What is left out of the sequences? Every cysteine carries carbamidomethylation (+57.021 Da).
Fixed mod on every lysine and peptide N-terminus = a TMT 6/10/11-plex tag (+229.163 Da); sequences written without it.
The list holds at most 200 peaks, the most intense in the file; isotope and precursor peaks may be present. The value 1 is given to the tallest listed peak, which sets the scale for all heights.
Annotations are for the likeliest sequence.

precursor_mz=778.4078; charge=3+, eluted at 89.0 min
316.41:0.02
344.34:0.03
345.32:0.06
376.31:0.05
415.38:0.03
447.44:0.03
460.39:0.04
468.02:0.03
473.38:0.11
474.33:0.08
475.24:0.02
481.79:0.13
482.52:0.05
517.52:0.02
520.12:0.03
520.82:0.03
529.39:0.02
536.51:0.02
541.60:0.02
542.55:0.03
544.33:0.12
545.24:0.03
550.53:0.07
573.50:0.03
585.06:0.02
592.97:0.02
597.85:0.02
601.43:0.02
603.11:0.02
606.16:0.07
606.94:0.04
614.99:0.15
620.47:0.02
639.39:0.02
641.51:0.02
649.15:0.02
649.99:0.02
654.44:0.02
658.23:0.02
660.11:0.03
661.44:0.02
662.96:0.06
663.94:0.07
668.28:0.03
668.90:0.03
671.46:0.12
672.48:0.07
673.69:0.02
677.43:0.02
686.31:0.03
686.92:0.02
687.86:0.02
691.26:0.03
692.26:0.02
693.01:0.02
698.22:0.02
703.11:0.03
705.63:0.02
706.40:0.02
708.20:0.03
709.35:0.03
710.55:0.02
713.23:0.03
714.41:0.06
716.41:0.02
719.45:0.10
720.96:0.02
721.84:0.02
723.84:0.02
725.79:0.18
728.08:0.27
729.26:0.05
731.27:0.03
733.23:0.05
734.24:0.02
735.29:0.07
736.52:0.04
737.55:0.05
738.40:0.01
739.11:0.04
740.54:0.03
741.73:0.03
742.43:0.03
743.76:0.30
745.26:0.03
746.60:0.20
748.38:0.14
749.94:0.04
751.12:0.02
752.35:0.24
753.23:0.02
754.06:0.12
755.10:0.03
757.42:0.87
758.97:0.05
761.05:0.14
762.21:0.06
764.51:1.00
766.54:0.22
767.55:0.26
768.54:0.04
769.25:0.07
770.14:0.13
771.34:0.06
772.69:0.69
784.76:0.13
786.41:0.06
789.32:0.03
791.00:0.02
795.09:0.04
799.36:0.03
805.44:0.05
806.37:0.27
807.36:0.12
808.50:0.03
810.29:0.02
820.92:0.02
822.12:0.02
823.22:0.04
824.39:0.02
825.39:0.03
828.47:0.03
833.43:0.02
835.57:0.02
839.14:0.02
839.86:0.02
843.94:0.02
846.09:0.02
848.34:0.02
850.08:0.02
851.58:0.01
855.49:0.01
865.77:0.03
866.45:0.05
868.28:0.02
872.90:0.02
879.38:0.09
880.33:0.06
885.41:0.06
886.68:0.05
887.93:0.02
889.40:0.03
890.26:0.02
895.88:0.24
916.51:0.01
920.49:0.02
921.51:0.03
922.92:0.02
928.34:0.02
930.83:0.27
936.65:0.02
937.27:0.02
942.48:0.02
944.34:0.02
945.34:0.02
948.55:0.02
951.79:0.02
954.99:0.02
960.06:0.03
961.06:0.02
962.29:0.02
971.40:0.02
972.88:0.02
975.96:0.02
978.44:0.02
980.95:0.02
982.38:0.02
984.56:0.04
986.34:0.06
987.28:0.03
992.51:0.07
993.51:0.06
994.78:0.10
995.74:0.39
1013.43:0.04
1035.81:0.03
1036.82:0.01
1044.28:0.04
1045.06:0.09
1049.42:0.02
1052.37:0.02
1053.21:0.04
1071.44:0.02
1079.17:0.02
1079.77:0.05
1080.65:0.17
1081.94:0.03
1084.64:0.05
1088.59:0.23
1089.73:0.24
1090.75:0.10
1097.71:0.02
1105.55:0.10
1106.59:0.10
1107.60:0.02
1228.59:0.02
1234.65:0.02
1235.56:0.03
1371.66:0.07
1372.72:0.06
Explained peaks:
344.34 b1
345.32 y3
415.38 b2
481.79 b6(2+)
544.33 b3
545.24 b3 M+1
614.99 b8(2+)
671.46 b9(2+)
728.08 b10(2+)
748.38 y6-H2O
764.51 y12(2+)
766.54 y6
772.69 parent-H2O(3+)
784.76 b11(2+)
806.37 b5
807.36 b5 M+1
879.38 y7
880.33 y7 M+1
895.88 y14(2+)
930.83 b13(2+)
992.51 y8
995.74 y16(2+)
1088.59 y9-NH3
1105.55 y9
1228.59 b8
1234.65 y10
1371.66 y11
1372.72 y11 M+1
Putative IDs: {"NAEFDRHELLIYEEVAR": "99%"}
Molecular formula: C101[13C]4H162N27[15N]O32; Calculated mass: 2332.2014 Da; Bond coverage: 12 of 16; Protein: MAGUK p55 subfamily member 2 (Mpp2, Q9WV34); Stretches of unproven order: F4-D5, Y12-E13, V15-R17

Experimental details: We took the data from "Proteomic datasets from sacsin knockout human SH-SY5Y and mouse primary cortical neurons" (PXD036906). Derived from Mus musculus. Enzymatic digestion was performed using trypsin. Fragmentation technique: CID. Fragments were measured at unit resolution, so match them within 0.5 m/z.